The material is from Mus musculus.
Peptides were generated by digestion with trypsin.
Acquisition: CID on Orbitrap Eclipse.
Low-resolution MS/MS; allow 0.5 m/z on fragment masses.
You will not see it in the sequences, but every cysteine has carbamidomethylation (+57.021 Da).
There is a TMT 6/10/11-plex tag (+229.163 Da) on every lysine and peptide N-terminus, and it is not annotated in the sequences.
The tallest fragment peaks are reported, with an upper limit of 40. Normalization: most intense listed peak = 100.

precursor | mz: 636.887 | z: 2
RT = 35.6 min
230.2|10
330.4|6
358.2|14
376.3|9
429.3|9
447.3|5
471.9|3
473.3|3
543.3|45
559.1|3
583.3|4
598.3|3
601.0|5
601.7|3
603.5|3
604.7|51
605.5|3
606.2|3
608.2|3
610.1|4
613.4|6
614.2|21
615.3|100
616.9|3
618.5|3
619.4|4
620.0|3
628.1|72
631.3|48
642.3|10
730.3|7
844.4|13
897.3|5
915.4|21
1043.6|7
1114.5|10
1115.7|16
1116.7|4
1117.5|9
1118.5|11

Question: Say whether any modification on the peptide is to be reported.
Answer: No.

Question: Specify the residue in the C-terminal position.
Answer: K = lysine.

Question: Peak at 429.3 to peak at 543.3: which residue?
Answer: The separation is 114.0, consistent with asparagine (N) at residue mass 114.0.

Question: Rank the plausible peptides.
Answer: QANVPSAK (0.99)

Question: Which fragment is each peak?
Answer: 628.1 [precursor-H2O(2+)], 631.3 [y4], 543.3 [b3], 614.2 [y4-NH3 or a4], 915.4 [y7], 358.2 [b1], 844.4 [y6], 642.3 [b4], 429.3 [b2], 376.3 [y1], 730.3 [y5], 613.4 [y4-H2O], 330.4 [a1], 447.3 [y2]